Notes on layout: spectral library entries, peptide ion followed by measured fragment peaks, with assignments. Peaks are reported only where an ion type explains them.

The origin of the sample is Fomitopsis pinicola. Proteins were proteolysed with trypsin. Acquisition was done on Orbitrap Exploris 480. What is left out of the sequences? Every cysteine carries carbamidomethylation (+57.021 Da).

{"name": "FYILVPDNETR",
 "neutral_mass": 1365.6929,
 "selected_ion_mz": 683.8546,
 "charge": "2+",
 "ions": [[120.081, 28, "Imm-F"], [136.076, 24, "Imm-Y"], [175.119, 11, "y1"], [227.178, 11, "internal IL"], [283.143, 38, "a2"], [311.139, 64, "b2"], [424.224, 27, "b3"], [519.254, 18, "y4"], [731.333, 100, "y6"], [830.394, 26, "y7"], [943.492, 35, "y8"], [1056.555, 23, "y9"]]}
Reliability: 99%

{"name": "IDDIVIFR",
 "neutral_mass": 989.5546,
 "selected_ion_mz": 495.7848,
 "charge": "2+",
 "ions": [[120.081, 69, "Imm-F"], [175.119, 29, "y1"], [201.123, 55, "a2"], [229.119, 37, "b2"], [305.162, 21, "y2-NH3"], [344.144, 40, "b3"], [435.271, 18, "y3"], [443.212, 17, "internal DDIV"], [534.339, 40, "y4"], [647.425, 34, "y5"], [762.454, 74, "y6"], [877.476, 100, "y7"]]}
Reliability: 99%

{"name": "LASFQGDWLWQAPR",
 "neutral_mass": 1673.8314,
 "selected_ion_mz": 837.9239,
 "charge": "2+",
 "ions": [[120.081, 30, "Imm-F"], [185.128, 31, "b2"], [343.208, 26, "y3"], [657.346, 53, "y5"], [770.428, 37, "y6"], [956.514, 55, "y7"], [1128.561, 100, "y9"], [1256.613, 46, "y10"]]}
Reliability: 99%

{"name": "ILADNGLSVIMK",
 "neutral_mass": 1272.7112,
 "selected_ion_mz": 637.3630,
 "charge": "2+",
 "ions": [[129.103, 54, "y1-H2O"], [130.086, 20, "y1-NH3"], [147.113, 20, "y1"], [199.180, 100, "a2"], [227.176, 36, "b2"], [577.340, 24, "y5"], [747.450, 18, "y7"], [861.494, 18, "y8"], [976.513, 15, "y9"], [1047.548, 55, "y10"]]}
Reliability: 99%